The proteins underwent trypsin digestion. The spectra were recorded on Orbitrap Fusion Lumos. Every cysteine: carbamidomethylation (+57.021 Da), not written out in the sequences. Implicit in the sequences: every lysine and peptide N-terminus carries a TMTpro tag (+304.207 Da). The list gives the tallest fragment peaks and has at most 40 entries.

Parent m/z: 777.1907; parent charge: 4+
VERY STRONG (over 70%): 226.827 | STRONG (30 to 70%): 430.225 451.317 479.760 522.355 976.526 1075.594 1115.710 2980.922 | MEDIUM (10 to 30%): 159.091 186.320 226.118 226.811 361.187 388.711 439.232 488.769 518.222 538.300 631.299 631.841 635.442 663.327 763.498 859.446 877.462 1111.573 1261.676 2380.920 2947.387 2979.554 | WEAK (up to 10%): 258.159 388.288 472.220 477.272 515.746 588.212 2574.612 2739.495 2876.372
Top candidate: DENITVVWVPGAYELPLAAGALAK (high)
Modifications: only the fixed ones | Calculated monoisotopic mass: 3104.7407 Da | Matched intensity: 41% | Cleavages seen: 10 of 23 | Observed mass: 3104.734 Da | Residues whose order the peaks leave open: D1-N3, I4-T5, V9-L15, P16-A19, G20-A21
Assigned peaks:
y1: 451.32
y2: 522.36
y3: 635.44
y5: 763.50
y9: 1115.71
b3: 663.33
b5: 877.46
b6: 976.53
b7: 1075.59
b8: 1261.68
b5-H2O: 859.45
internal PGA: 226.12
internal PGAYE: 518.22
Imm-W: 159.09